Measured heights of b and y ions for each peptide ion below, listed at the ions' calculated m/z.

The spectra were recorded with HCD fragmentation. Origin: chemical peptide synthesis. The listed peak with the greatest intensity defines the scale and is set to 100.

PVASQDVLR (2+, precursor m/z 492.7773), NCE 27
175.119:5% <y_1>
197.128:36% <b_2>
268.166:14% <b_3>
355.198:2% <b_4>
387.271:5% <y_3>
444.251:2% <y_8++>
483.256:3% <b_5>
502.298:6% <y_4>
598.283:2% <b_6>
630.357:8% <y_5>
717.389:23% <y_6>
788.426:100% <y_7>
887.495:21% <y_8>

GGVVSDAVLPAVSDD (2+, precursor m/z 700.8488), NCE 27
134.045:8% <y_1>
214.119:14% <b_3>
249.072:20% <y_2>
313.187:9% <b_4>
336.104:26% <y_3>
400.219:4% <b_5>
435.172:8% <y_4>
506.209:2% <y_5>
515.246:3% <b_6>
586.283:19% <b_7>
603.262:100% <y_6>
685.352:27% <b_8>
716.346:51% <y_7>
798.436:23% <b_9>
815.415:2% <y_8>
966.525:9% <b_11>
1065.594:9% <b_12>
1088.511:1% <y_11>
1152.626:2% <b_13>

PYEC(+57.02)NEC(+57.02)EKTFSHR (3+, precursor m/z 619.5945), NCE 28
175.119:14% <y_1>
261.123:24% <b_2>
324.167:5% <y_5++>
388.214:5% <y_6++>
390.166:7% <b_3>
399.210:6% <y_3>
532.751:9% <y_8++>
546.278:16% <y_4>
647.326:24% <y_5>
654.294:15% <y_10++>
656.253:5% <b_10++>
734.309:32% <y_11++>
775.421:8% <y_6>
793.282:4% <b_6>
798.830:95% <y_12++>
880.362:100% <y_13++>
904.464:6% <y_7>
1082.355:5% <b_8>
1210.450:4% <b_9>